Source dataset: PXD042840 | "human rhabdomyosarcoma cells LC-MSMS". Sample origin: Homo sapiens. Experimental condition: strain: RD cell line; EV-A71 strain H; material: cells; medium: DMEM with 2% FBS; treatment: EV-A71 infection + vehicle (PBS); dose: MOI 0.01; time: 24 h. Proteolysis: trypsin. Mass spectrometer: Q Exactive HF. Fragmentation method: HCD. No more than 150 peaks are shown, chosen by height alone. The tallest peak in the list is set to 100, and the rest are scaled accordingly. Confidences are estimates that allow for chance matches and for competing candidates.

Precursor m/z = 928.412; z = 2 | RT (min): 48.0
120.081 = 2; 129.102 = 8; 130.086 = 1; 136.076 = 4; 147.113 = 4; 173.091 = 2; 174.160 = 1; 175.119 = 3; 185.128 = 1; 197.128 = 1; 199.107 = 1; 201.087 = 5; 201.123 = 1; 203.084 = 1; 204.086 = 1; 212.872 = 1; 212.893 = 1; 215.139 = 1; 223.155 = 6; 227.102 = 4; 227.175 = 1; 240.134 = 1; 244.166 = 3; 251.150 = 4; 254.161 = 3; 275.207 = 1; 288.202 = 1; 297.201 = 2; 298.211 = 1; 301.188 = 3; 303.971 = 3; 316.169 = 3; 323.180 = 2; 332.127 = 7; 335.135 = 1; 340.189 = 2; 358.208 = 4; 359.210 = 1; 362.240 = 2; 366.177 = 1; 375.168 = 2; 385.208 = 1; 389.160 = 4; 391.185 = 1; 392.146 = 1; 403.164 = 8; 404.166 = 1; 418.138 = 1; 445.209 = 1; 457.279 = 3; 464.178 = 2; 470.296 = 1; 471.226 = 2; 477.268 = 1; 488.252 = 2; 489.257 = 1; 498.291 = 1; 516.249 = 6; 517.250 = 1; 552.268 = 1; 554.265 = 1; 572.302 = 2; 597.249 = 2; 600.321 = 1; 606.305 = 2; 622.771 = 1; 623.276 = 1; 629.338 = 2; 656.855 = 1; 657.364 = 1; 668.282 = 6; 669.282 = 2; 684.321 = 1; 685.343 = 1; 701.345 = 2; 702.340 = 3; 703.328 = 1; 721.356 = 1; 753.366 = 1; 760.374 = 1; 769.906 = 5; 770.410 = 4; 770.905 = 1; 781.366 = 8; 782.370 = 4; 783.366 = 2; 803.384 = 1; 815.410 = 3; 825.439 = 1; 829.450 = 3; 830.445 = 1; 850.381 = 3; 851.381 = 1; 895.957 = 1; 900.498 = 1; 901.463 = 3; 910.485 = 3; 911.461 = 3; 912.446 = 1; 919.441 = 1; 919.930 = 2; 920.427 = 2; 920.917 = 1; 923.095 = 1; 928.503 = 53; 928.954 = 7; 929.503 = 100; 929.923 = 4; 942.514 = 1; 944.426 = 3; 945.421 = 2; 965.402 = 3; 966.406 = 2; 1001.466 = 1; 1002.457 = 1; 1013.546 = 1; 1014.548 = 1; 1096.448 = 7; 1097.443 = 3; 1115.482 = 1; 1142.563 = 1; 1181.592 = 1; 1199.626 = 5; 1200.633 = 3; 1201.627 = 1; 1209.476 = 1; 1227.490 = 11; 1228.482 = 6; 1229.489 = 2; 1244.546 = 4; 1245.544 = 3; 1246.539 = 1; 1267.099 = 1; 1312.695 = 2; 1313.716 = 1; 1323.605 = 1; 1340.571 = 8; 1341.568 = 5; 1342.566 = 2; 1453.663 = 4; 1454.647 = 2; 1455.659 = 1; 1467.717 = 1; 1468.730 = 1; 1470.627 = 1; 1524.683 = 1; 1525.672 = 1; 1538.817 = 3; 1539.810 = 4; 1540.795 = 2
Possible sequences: {"AEMALLMMDEDEDSKK": 0.99}
Modified residues: none; Chemical formula: C75H126N18O30S3; Monoisotopic mass: 1854.8049 Da; Bond coverage: 13 of 15; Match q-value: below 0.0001; Source protein: ESF1 homolog (ESF1, Q9H501); Protein's organism: Homo sapiens; Neutral mass: 1854.809 Da; Order not shown by the fragments: A1-E2, E10-D11
Ions assigned:
- y1-H2O, 129.102
- y1-NH3, 130.086
- y1, 147.113
- a2, 173.091
- b2, 201.087
- y2, 275.207
- int ALL, 298.211
- int MAL, 316.169
- b3, 332.127
- y3, 362.240
- a4, 375.168
- b4, 403.164
- b4 13C, 404.166
- int EMAL, 445.209
- y4, 477.268
- a5, 488.252
- int LLMM, 489.257
- b5, 516.249
- b5 13C, 517.250
- y5, 606.305
- b6, 629.338
- y6-H2O, 703.328
- b7, 760.374
- y7, 850.381
- y7 13C, 851.381
- y8, 965.402
- y8 13C, 966.406
- y9, 1096.448
- y9 13C, 1097.443
- y10-H2O, 1209.476
- y10, 1227.490
- y11, 1340.571
- y11 13C, 1341.568
- y11 13C2, 1342.566
- y12, 1453.663
- y13, 1524.683
Probable second peptide in the scan: HIDC(cam)AAIYGNEPEIGEALKEDVGPGK, 3+, precursor 928.12. Ions: b2 251.150, y3 301.188, y4 358.208, b3 366.177, y5 457.279, y6 572.302, b5 597.249, b6 668.282, y7 701.345, b7 781.366, b8 944.426, y12 1199.626, b11 1244.546, b13 1470.627, y15 1538.817